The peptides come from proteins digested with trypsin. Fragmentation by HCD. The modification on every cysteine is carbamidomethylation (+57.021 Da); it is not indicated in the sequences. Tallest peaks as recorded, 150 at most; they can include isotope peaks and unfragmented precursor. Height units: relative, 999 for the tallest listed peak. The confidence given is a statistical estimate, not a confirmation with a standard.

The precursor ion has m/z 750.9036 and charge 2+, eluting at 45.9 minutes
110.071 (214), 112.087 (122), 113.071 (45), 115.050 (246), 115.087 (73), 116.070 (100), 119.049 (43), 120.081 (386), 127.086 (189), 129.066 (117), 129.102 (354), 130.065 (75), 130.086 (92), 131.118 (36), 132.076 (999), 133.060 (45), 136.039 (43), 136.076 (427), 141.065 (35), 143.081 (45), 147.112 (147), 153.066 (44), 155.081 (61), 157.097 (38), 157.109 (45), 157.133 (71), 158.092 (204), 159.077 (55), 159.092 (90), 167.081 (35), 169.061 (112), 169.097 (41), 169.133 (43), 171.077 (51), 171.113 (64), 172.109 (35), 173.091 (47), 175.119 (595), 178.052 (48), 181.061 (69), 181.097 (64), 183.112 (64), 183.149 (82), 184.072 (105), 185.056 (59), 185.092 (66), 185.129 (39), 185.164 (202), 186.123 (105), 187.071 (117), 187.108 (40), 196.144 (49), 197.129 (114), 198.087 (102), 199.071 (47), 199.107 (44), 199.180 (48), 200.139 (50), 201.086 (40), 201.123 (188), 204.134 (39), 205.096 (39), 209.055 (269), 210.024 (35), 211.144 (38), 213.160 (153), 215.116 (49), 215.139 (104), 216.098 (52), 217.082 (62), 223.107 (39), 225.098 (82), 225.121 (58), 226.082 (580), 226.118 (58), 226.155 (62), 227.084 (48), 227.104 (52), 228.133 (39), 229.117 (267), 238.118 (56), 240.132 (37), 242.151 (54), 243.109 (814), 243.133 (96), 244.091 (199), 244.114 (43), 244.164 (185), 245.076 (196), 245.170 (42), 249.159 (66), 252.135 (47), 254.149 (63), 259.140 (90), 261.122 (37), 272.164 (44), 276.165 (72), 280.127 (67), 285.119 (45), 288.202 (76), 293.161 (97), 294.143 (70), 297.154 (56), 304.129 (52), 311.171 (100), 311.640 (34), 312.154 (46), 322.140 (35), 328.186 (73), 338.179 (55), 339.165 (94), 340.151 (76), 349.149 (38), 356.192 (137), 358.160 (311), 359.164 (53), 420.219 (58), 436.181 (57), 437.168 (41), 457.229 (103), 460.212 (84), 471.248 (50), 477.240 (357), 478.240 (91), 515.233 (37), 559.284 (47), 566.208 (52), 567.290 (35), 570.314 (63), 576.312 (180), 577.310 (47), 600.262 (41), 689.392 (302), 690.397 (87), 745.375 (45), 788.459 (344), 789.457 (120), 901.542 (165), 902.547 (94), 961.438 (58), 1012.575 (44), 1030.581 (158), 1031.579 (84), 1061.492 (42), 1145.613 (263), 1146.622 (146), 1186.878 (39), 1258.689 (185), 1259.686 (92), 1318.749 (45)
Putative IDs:
1. NQIDEIVLVGGSTR (99%)
Elemental formula: C63H109N19O23; Calculated monoisotopic mass: 1499.7944 Da; Bonds covered: 11 of 13; Order taken from the database: N1-Q2, G11-S12
Annotation:
mz,ion
243.109,b2
175.119,y1
226.082,b2-NH3
477.240,y5
788.459,y8
358.160,internal IDE
689.392,y7
1145.613,y11
158.092,y1-NH3
1258.689,y12
576.312,y6
901.542,y9
1030.581,y10
1146.622,y11+i
356.192,b3
112.087,R-NH3 immonium
789.457,y8+i
457.229,internal DEIV
339.165,b3-NH3
902.547,y9+i
1259.686,y12+i
478.240,y5+i
259.140,y2-NH3
690.397,y7+i
460.212,y5-NH3
1031.579,y10+i
225.098,b2-H2O
340.151,internal IDE-H2O
276.165,y2
420.219,y4
338.179,b3-H2O
359.164,internal IDE+i
215.116,a2
227.084,b2-NH3+i
577.310,y6+i
559.284,y6-NH3
157.109,y1-H2O
1012.575,y10-H2O
244.114,b2+i
600.262,b5